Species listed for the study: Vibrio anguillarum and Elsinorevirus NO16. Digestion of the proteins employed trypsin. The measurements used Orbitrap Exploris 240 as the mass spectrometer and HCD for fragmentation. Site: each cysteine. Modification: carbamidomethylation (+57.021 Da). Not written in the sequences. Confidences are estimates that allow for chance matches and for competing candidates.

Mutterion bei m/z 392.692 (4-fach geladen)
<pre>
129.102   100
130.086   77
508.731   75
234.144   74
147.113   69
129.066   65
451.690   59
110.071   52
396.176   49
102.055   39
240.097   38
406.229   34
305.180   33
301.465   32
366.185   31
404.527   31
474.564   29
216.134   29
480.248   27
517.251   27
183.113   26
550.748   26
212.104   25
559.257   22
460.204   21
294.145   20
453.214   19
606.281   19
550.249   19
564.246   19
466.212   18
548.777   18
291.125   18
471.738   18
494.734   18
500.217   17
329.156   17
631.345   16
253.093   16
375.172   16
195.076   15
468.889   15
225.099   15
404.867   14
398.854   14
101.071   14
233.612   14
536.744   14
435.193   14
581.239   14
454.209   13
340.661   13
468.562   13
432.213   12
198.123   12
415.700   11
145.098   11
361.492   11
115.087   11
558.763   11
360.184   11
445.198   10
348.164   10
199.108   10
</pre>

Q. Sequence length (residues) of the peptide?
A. Its length is 14 residues.

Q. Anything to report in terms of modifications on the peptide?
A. Nope.

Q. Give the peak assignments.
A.
147.113	y1 +K
234.144	y2 +S
305.180	y3 +A
406.229	y4 +T
631.345	y6 +PQ
480.248	y9^2 +GRD
548.777	y10^2 +H
366.185	y10^3
606.281	y11^2 +D
404.527	y11^3
129.102	y1-18
130.086	y1-17
216.134	y2-18
471.738	y9-17^2
240.097	b2-18
460.204	b8-18^2
508.731	b9-18^2
102.055	a1
225.099	int DH-28
253.093	int DH
329.156	int GRD
466.212	int DHGR
101.071	imm Q
110.071	imm H

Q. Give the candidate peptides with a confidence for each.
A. EQVDHGRDPQTASK
Conf.: 0.99